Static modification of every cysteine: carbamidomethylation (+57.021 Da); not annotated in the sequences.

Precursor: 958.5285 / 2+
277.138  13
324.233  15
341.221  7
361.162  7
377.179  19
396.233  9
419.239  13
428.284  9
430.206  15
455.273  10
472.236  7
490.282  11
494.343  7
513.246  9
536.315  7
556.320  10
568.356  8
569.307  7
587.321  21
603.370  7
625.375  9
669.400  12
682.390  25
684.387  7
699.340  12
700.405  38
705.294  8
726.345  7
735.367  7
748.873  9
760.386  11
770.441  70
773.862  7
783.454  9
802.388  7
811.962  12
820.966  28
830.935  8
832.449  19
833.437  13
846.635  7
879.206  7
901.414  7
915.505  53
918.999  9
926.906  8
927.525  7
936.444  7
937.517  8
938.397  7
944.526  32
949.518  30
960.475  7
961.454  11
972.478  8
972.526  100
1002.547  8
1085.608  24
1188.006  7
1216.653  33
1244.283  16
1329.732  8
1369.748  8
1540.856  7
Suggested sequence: FQTPIIMIGPGTGLAPFR
Conf.: 99%
Chemical formula: C90H142N22O22S | Calculated monoisotopic mass: 1915.0390 Da | Bond coverage: 10 of 17 | Measured neutral mass: 1915.042 Da
Interpreted peaks: {"972.526": "y10", "770.441": "y15^2", "915.505": "y9", "700.405": "b6", "1216.653": "y12", "944.526": "b8", "949.518": "parent-H2O^2", "820.966": "y16^2", "682.390": "b6-H2O", "1085.608": "y11", "587.321": "b5", "377.179": "b3", "419.239": "y3", "811.962": "y16-H2O^2", "490.282": "y4", "625.375": "int. PIIMIG", "1329.732": "y13", "568.356": "int. PIIMI", "603.370": "y5", "569.307": "b5-H2O"}

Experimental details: The biological source of the sample is Adineta vaga. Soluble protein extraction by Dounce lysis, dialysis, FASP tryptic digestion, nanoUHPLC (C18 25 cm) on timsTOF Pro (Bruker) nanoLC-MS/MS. Experimental condition: material: whole animal soluble protein extract. The protease here was trypsin. The peptides were measured on timsTOF Pro.